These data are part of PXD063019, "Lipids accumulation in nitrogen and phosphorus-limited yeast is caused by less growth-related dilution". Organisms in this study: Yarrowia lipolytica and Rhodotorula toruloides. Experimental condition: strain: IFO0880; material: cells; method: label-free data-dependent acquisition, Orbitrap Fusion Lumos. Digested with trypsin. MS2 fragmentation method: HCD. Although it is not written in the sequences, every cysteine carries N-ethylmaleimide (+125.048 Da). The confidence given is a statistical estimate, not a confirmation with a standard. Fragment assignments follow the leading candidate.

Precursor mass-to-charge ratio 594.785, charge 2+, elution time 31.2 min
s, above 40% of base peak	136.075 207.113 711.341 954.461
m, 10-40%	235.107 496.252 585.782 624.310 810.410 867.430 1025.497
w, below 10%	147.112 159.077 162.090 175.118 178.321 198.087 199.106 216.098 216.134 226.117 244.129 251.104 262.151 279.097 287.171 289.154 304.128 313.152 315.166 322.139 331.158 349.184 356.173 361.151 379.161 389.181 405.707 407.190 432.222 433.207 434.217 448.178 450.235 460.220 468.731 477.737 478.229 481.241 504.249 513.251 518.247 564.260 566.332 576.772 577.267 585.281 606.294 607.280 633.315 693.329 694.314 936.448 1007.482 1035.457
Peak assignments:
y1 +R: 175.118
y2 +S: 262.151
y3 +S: 349.184
y4 +F: 496.252
y5 +Q: 624.310
y6 +S: 711.341
y6++: 356.173
y7 +V: 810.410
y7++: 405.707
y8 +G: 867.430
y8++: 434.217
y9 +S: 954.461
y9++: 477.737
y10 +A: 1025.497
y10++: 513.251
b2 +YA: 235.107
b3 +S: 322.139
b4 +G: 379.161
b5 +V: 478.229
y5-H2O: 606.294
y5-NH3: 607.280
y6-NH3: 694.314
y9-H2O: 936.448
y9-H2O++: 468.731
y10-H2O: 1007.482
y10-H2O++: 504.249
b3-H2O: 304.128
b4-H2O: 361.151
b5-H2O: 460.220
a2: 207.113
a5: 450.235
prec-H2O++: 585.782
AS internal: 159.077
SQ-H2O internal: 198.087
SQ internal: 216.098
SGV-H2O internal: 226.117
SGV internal: 244.129
VSQ internal: 315.166
SGVS internal: 331.158
Y immonium: 136.075
Peptide matches:
  YASGVSQFSSR, 99%
Modified residues: none; Formula: C51H77N15O18; Monoisotopic mass: 1187.5571 Da; Share of listed intensity explained: 91%; Neutral mass: 1187.555 Da; Order not fixed by the main ion series: none